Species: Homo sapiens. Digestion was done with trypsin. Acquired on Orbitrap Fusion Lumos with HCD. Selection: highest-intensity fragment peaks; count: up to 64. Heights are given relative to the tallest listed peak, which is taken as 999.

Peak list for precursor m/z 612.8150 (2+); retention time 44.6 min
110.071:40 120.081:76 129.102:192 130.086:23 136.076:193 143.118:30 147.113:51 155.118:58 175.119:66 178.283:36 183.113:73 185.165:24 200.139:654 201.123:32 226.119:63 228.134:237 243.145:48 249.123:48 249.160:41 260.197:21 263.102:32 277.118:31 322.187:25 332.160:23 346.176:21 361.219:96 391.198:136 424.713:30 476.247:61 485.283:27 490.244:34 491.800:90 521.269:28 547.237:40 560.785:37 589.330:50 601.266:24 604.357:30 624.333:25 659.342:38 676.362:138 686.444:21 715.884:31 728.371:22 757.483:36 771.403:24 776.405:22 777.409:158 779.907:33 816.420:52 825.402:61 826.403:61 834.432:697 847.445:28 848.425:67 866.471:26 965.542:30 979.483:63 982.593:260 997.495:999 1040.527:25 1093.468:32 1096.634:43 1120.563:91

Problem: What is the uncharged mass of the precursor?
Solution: Neutral mass = 2 × (m/z − 1.00728) = 1223.615 Da.

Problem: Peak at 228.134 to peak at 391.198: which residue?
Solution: Observed 163.064, residue mass 163.063, matched to tyrosine (Y).

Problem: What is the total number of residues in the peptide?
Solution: It contains 11 residues.

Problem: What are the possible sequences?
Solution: NLYGTSIDSVR
Confidence in the match: near certain, 99%

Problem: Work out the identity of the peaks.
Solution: 175.119 [y1] | 361.219 [y3] | 476.247 [y4] | 589.330 [y5] | 676.362 [y6] | 777.409 [y7] | 834.432 [y8] | 997.495 [y9] | 228.134 [b2] | 391.198 [b3] | 659.342 [y6-NH3] | 816.420 [y8-H2O] | 979.483 [y9-H2O] | 490.244 [y9-H2O++] | 200.139 [a2] | 183.113 [int(SI-H2O)] | 201.123 [int(SI)] | 136.076 [immonium Y]

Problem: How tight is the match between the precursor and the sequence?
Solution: A theoretical m/z of 612.8146 puts the error at +0.7 ppm.

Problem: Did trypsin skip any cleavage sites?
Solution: The peptide contains none.

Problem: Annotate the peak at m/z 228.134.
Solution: The signal at m/z 228.134 corresponds to b2, namely the first 2 residues (NL), charge 1+.

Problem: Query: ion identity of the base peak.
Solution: The ion y9 gives the peak at m/z 997.495; it corresponds to the last 9 residues (YGTSIDSVR), charge 1+.